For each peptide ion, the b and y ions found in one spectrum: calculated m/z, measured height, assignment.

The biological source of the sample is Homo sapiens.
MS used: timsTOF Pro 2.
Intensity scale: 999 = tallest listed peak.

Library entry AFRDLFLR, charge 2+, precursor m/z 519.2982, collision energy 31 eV
219.113	530 b2;
288.203	151 y2;
375.214	863 b3;
435.271	772 y3;
490.241	878 b4;
548.355	620 y4;
603.325	333 b5;
663.382	696 y5;
750.393	757 b6;
863.477	999 b7

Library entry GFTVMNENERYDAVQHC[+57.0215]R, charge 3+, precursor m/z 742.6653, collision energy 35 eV
306.145	792 b3;
385.690	597 y6^2;
405.213	643 b4;
472.209	115 y3;
600.267	850 y4;
602.786	448 y9^2;
699.336	655 y5;
724.328	643 y11^2;
788.850	287 y12^2;
845.871	287 y13^2;
911.391	999 y14^2;
946.423	413 b16^2;
960.926	264 y15^2;
1011.449	528 y16^2;
1048.463	138 y8

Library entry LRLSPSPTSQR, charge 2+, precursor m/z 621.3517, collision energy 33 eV
390.210	749 y3;
470.309	562 b4;
491.257	999 y4;
567.361	952 b5;
588.310	359 y5;
654.393	671 b6;
675.342	640 y6;
772.395	187 y7;
859.427	328 y8;
939.526	328 b9;
972.511	749 y9;
1067.584	343 b10

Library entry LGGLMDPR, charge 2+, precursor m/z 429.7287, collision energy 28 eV
272.172	999 y2;
518.239	292 y4;
631.323	446 y5;
688.345	177 y6;
745.366	346 y7

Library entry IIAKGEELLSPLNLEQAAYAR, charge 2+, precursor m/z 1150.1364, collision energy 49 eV
246.156	135 y2;
409.219	554 y3;
480.257	999 y4;
483.329	189 b5;
612.372	297 b6;
679.352	175 y6;
741.414	135 b7;
808.395	540 y7;
854.498	149 b8;
921.479	364 y8;
967.582	135 b9;
1054.614	149 b10;
1151.667	688 b11;
1245.659	135 y11;
1332.691	135 y12;
1445.775	594 y13;
1491.878	135 b14;
1620.921	135 b15

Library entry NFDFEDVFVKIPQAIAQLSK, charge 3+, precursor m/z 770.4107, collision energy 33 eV
262.119	175 b2;
377.146	508 b3;
475.287	83 y4;
478.282	475 y9^2;
524.214	516 b4;
534.824	316 y10^2;
546.325	408 y5;
598.872	250 y11^2;
648.406	316 y12^2;
653.257	458 b5;
659.409	433 y6;
721.940	999 y13^2;
730.446	208 y7;
768.284	575 b6;
771.474	500 y14^2;
828.988	383 y15^2;
867.352	175 b7;
893.509	575 y16^2;
955.557	699 y9;
967.043	916 y17^2;
1014.420	308 b8;
1024.557	649 y18^2;
1068.641	92 y10;
1098.091	283 y19^2;
1113.489	117 b9;
1196.736	483 y11;
1354.668	208 b11

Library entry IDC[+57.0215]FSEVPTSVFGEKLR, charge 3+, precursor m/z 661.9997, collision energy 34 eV
229.118	188 b2;
389.149	102 b3;
416.298	82 y3;
468.269	114 y8^2;
518.793	176 y9^2;
545.341	102 y4;
567.319	999 y10^2;
602.362	388 y5;
616.854	384 y11^2;
623.249	204 b5;
724.891	129 y13^2;
749.430	341 y6;
752.292	47 b6;
798.425	262 y14^2;
848.499	149 y7;
851.360	55 b7;
878.440	176 y15^2;
935.531	204 y8;
1036.579	188 y9;
1133.631	447 y10;
1232.700	153 y11;
1448.774	235 y13;
1696.789	149 b15

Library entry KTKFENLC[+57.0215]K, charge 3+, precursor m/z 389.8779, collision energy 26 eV
307.143	571 y2;
420.228	938 y3;
469.742	469 y7^2;
534.270	795 y4;
634.356	999 b5;
663.313	693 y5;
810.381	877 y6

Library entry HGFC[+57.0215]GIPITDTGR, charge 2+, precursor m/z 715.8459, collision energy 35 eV
333.188	283 y3;
342.156	283 b3;
448.215	207 y4;
502.187	99 b4;
549.263	279 y5;
559.208	239 b5;
662.347	54 y6;
672.292	410 b6;
759.400	999 y7;
872.484	108 y8;
929.505	270 y9;
1089.536	360 y10;
1098.504	175 b10;
1236.604	248 y11;
1256.573	211 b12;
1293.626	391 y12

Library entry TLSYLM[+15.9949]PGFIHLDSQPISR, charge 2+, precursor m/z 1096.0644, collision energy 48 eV
802.405	999 y7;
915.489	456 y8;
1026.496	561 b9;
1052.548	175 y9;
1165.632	228 y10;
1276.639	981 b11;
1389.724	175 b12

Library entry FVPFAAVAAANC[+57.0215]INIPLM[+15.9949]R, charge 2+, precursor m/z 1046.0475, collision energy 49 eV
322.154	229 y2;
344.197	119 b3;
491.265	211 b4;
532.291	999 y4;
562.302	238 b5;
633.340	220 b6;
645.375	733 y5;
732.408	706 b7;
759.418	101 y6;
874.482	348 b9;
945.519	92 b10;
1032.533	92 y8;
1146.576	348 y9;
1217.613	257 y10;
1219.593	92 b12;
1288.650	202 y11;
1332.677	101 b13;
1359.687	358 y12;
1458.756	257 y13;
1529.793	92 y14

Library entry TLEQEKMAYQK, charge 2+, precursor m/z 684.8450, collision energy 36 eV
147.113	707 y1;
215.139	999 b2;
438.235	548 y3;
472.240	280 b4;
509.272	475 y4;
601.283	755 b5;
640.312	317 y5;
768.407	560 y6;
860.418	244 b7;
897.450	268 y7;
931.455	609 b8;
1025.508	390 y8;
1094.519	256 b9;
1154.551	329 y9

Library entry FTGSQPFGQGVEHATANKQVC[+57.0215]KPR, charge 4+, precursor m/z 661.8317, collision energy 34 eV
249.123	509 b2;
272.172	210 y2;
393.177	270 b4;
394.216	310 y6^2;
400.267	450 y3;
521.235	490 b5;
550.803	519 y9^2;
560.297	959 y4;
601.327	340 y10^2;
618.288	430 b6;
636.846	539 y11^2;
659.366	360 y5;
705.375	889 y12^2;
769.896	999 y13^2;
787.424	240 y6;
819.431	220 y14^2;
847.941	549 y15^2;
911.971	669 y16^2;
915.519	450 y7;
940.481	450 y17^2;
1014.016	280 y18^2;
1062.542	519 y19^2;
1100.599	100 y9;
1201.647	220 y10;
1272.684	110 y11;
1538.786	430 y13

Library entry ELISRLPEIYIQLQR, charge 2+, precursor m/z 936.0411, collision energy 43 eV
544.320	735 y4;
599.351	147 b5;
933.552	661 y7;
938.531	338 b8;
1051.615	162 b9;
1159.647	999 y9;
1214.678	294 b10;
1272.731	338 y10